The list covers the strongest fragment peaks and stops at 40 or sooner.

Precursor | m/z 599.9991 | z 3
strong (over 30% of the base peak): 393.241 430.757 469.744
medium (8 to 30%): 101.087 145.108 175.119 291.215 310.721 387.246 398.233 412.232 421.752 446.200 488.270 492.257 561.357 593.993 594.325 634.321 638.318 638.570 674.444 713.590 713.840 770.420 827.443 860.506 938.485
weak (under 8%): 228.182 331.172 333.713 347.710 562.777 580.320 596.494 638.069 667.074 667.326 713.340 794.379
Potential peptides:
* (itraq4)-NK(itraq4)YEDE(cam)INK(itraq4)R | high, 90%
Chemical formula: C69[13C]9H128N21[15N]3O24 | Calculated mass: 1796.9746 Da | Error: +0.5 ppm | Intensity explained: 57% | Cleavages seen: 8 of 9 | Stretches of unproven order: N8-K9
Annotated peaks: intact tag = 145.108, y1 = 175.119, b3++ = 347.710, int(NK(itraq4)) = 387.246, b4++ = 412.232, y5-H2O++ = 421.752, y5++ = 430.757, b5++ = 469.744, y6++ = 488.270, y3 = 561.357, b6++ = 562.777, precursor-H2O+++ = 593.993, precursor-NH3+++ = 594.325, y8++ = 634.321, y4 = 674.444, y9++ = 770.420, y5 = 860.506, b5 = 938.485

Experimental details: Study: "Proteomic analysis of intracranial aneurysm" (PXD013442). The sample derives from Homo sapiens. The peptides come from proteins digested with trypsin. Acquired on LTQ Orbitrap with HCD.